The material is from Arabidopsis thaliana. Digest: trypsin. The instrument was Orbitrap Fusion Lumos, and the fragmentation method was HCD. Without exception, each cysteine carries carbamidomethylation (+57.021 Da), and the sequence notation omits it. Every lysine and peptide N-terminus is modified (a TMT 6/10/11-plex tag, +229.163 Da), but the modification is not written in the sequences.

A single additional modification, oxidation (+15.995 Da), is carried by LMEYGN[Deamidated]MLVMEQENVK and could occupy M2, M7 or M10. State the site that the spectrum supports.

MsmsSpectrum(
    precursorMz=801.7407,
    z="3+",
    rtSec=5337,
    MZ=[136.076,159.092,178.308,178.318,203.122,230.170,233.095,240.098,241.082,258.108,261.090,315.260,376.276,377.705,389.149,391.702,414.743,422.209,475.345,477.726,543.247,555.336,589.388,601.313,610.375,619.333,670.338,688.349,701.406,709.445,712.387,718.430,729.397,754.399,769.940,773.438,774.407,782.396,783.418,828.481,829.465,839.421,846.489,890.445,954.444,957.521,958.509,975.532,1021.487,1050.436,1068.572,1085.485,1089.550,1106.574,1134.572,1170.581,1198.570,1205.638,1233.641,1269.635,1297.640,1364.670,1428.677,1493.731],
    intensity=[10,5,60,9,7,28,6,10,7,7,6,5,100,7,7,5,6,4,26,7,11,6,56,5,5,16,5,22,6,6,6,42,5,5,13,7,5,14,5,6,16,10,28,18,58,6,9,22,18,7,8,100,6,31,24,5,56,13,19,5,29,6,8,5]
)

The observation of b3 at 619.333, b5 at 839.421 and b6 at 954.444 is consistent with M2 and inconsistent with M7. With the modification on M2 there is a fit to b6 at 954.444, b7 at 1085.485 and b8 at 1198.570; with it on M10 there is not. Position of the modification: M2. Written out: LM[Oxidation]EYGN[Deamidated]MLVMEQENVK.

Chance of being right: 99%
Assignments:
Imm-Y: 136.076
tag ion: 230.170
internal ME-CO: 233.095
internal EQ-H2O: 240.098
internal EQ: 258.108
internal ME: 261.090
a1: 315.260
y1: 376.276
internal MEQ: 389.149
y5-H2O 2+: 414.743
y2: 475.345
b3-CH4SO: 555.336
y3: 589.388
b3: 619.333
y4-NH3: 701.406
y4: 718.430
a4: 754.399
b4: 782.396
y5-H2O: 828.481
y5-NH3: 829.465
b5: 839.421
y5: 846.489
b6-CH4SO: 890.445
b6: 954.444
y6-H2O: 957.521
y6-NH3: 958.509
y6: 975.532
b7-CH4SO: 1021.487
b7: 1085.485
y7-NH3: 1089.550
y7: 1106.574
b8-CH4SO: 1134.572
a8: 1170.581
b8: 1198.570
y8: 1205.638
b9-CH4SO: 1233.641
a9: 1269.635
b9: 1297.640
b10: 1428.677
b11-CH4SO: 1493.731